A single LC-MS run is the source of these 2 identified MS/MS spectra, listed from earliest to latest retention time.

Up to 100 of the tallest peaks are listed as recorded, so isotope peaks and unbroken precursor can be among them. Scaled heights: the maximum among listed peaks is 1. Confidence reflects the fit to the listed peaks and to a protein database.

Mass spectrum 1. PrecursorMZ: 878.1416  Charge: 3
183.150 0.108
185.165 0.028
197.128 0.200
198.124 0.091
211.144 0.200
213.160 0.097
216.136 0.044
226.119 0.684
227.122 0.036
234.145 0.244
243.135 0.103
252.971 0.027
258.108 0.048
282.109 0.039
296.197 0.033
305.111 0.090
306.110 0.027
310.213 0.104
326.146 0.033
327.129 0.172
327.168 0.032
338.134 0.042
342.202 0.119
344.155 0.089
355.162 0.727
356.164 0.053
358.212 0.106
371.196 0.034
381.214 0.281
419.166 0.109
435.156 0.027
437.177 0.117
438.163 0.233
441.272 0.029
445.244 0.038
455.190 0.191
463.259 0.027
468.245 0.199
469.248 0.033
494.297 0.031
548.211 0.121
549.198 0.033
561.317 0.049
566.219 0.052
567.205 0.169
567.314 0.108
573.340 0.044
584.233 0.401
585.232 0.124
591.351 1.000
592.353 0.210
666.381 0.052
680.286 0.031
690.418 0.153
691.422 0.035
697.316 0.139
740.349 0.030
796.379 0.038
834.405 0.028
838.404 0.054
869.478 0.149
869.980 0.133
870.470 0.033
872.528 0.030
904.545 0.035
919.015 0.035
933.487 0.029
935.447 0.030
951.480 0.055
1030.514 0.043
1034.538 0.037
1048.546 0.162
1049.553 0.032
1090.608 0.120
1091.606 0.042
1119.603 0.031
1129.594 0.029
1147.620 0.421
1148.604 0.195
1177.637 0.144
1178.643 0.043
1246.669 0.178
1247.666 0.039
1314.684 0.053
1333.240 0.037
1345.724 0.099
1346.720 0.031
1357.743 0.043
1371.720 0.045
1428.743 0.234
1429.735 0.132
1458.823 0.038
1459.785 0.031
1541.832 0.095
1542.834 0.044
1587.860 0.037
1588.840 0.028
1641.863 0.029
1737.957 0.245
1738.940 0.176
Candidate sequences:
- [Formyl]-SNPQELVVPVIGGHSGETIVPLFSK: 85%
Modifications: formylation on the N-terminus | Elemental formula: C119H190N30O37 | Calculated mass: 2631.3908 Da | Precursor mass error: +4.6 ppm | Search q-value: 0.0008 | Stretches of unproven order: S1-P3, P9-V10, G16-E17, T18-I19, S24-K25
Peak annotations: 183.15 [int. PL-CO], 185.17 [int. LV-CO], 197.13 [int. VP], 198.12 [int. PQ-CO], 211.14 [int. PL], 213.16 [int. LV], 216.14 [y2-H2O], 226.12 [int. PQ], 227.12 [int. PQ isotope], 234.15 [y2], 243.14 [int. EL], 258.11 [int. QE], 296.20 [int. VVP], 310.21 [int. PVI], 327.13 [b3], 342.20 [int. ELV], 355.16 [int. PQE], 356.16 [int. PQE isotope], 358.21 [int. PLF], 381.21 [y3], 437.18 [b4-H2O], 438.16 [b4-NH3], 441.27 [int. ELVV], 445.24 [int. PLFS], 455.19 [b4], 468.25 [int. PQEL], 469.25 [int. PQEL isotope], 494.30 [y4], 561.32 [int. PVIGGH], 566.22 [b5-H2O], 567.21 [b5-NH3], 567.31 [int. PQELV], 573.34 [y5-H2O], 584.23 [b5], 585.23 [b5 isotope], 591.35 [y5], 592.35 [y5 isotope], 666.38 [int. PQELVV], 680.29 [b6-NH3], 690.42 [y6], 691.42 [y6 isotope], 697.32 [b6], 796.38 [b7], 869.48 [y17++], 869.98 [y17++ isotope], 904.55 [y8], 919.02 [y18++], 1090.61 [y10], 1091.61 [y10 isotope], 1177.64 [y11], 1178.64 [y11 isotope], 1314.68 [y12], 1371.72 [y13], 1428.74 [y14], 1429.74 [y14 isotope], 1541.83 [y15], 1542.83 [y15 isotope], 1737.96 [y17]

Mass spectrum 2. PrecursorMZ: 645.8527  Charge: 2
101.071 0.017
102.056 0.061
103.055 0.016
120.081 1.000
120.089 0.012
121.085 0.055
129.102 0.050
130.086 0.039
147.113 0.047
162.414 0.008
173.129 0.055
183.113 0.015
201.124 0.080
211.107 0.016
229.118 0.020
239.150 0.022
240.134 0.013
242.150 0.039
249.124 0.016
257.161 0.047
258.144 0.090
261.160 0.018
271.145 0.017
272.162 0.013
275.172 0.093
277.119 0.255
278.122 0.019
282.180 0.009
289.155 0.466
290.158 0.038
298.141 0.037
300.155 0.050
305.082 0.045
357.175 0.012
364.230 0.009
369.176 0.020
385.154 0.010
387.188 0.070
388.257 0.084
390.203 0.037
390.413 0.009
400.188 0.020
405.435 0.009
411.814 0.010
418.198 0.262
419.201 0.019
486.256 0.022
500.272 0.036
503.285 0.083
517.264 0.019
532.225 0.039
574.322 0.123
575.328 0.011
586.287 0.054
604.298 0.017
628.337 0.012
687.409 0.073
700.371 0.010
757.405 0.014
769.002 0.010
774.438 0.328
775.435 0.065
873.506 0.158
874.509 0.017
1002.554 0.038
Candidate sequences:
- [Formyl]-IFEVSLADLQK: 85%
Modifications: formylation on the N-terminus | Elemental formula: C59H95N13O19 | Calculated mass: 1289.6867 Da | Precursor mass error: +3.2 ppm | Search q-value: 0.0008 | Stretches of unproven order: I1-F2
Peak annotations: 101.07 [imm(Q)], 102.06 [imm(E)], 120.08 [imm(F)], 121.09 [imm(F) isotope], 129.10 [y1-H2O], 130.09 [y1-NH3], 147.11 [y1], 173.13 [int. SL-CO], 183.11 [int. SL-H2O], 201.12 [int. SL], 211.11 [int. EV-H2O], 229.12 [int. EV], 242.15 [int. LQ], 249.12 [int. FE-CO], 257.16 [y2-H2O], 258.14 [y2-NH3], 261.16 [a2], 271.15 [b2-H2O], 272.16 [int. SLA], 275.17 [y2], 277.12 [int. FE], 278.12 [int. FE isotope], 289.16 [b2], 290.16 [b2 isotope], 300.16 [int. LAD], 357.18 [int. DLQ], 387.19 [int. SLAD], 388.26 [y3], 390.20 [a3], 400.19 [b3-H2O], 418.20 [b3], 419.20 [b3 isotope], 486.26 [y4-NH3], 503.29 [y4], 517.26 [b4], 574.32 [y5], 575.33 [y5 isotope], 586.29 [b5-H2O], 604.30 [b5], 687.41 [y6], 757.41 [y7-NH3], 774.44 [y7], 775.44 [y7 isotope], 873.51 [y8], 874.51 [y8 isotope], 1002.55 [y9]

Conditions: The sample material stems from Sordaria macrospora. The study compares the proteomes of wild-type Sordaria macrospora sexual spores (ascospores) and vegetative mycelium to understand spore stress resistance. Three biological replicates per stage were analysed by label-free quantitative LC-MS after gel fractionation of each sample. Digestion: trypsin. Acquisition: HCD on Q Exactive HF.